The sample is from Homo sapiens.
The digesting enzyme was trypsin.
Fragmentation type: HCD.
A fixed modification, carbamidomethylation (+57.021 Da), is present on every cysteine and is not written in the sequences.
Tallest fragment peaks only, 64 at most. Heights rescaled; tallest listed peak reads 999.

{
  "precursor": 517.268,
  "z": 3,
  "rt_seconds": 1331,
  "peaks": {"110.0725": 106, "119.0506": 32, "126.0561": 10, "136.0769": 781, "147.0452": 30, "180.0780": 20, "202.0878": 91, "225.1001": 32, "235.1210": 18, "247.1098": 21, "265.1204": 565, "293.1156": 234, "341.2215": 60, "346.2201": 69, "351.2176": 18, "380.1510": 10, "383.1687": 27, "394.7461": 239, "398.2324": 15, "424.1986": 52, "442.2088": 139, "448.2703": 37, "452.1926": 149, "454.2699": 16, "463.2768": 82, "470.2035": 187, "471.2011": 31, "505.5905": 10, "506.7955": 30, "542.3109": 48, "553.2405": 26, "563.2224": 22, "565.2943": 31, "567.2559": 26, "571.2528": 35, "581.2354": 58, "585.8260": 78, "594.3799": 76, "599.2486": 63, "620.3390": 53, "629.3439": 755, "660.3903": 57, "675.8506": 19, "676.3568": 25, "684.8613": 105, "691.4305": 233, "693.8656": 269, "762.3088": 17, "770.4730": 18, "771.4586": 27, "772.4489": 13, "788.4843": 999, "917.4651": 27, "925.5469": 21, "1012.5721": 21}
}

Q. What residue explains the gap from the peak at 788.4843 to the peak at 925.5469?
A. The distance between the peaks is 137.0626, which fits the residue mass of histidine (H), 137.0589.

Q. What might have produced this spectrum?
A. YESSASHPPPRPPK - 0.99

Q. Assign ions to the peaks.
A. immonium H = 110.0725; immonium Y = 136.0769; internal SH = 225.1001; internal HP = 235.1210; a2 = 265.1204; b2 = 293.1156; y3 = 341.2215; y6^2 = 346.2201; internal PPR = 351.2176; b3 = 380.1510; internal SASH = 383.1687; y7^2 = 394.7461; internal PPPR = 448.2703; y8^2 = 463.2768; y9^2 = 506.7955; y10^2 = 542.3109; y11^2 = 585.8260; y5 = 594.3799; y12-18^2 = 620.3390; y12^2 = 629.3439; y13-18^2 = 684.8613; y6 = 691.4305; y13^2 = 693.8656; b7 = 762.3088; y7-17 = 771.4586; y7 = 788.4843; y8 = 925.5469; y9 = 1012.5721

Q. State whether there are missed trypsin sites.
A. It has none.

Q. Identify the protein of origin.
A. Protein THEMIS (THEMIS, Q8N1K5), residues 546 to 559.

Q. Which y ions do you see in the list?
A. y3, y5, y6, y7, y8, y9, y10, y11, y12 and y13.